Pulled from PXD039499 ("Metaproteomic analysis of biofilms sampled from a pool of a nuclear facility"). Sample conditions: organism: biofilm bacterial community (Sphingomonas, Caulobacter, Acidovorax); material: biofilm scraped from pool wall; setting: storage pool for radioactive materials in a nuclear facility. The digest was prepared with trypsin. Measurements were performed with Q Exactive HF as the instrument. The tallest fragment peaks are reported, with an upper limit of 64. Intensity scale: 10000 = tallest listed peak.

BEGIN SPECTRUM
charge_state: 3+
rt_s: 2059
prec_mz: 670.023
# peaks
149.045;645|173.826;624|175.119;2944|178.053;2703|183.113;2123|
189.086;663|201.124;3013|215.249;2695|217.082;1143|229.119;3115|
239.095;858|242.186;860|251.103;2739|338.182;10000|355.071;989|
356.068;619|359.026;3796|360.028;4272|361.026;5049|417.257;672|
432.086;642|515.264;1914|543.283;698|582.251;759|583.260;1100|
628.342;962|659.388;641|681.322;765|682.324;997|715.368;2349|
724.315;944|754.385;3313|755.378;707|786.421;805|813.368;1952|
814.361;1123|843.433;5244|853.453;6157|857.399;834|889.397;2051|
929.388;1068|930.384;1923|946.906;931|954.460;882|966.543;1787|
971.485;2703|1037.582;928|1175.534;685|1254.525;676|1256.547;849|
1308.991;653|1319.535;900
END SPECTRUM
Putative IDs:
#1 RPQADSVVLAQGASLENPR: almost certain
Mods: none
Elemental formula: C84H142N28O29
Calculated monoisotopic mass: 2007.0498 Da
Share of listed intensity explained: 31%
Backbone bonds with an ion: 10 of 18
Neutral mass: 2007.047 Da
Explained peaks:
175.12,y1+
515.26,y4+
628.34,y5+
715.37,y6+
786.42,y7+
843.43,y8+
971.49,y9+
754.39,b7+
853.45,b8+
966.54,b9+
1037.58,b10+
954.46,y9-NH3+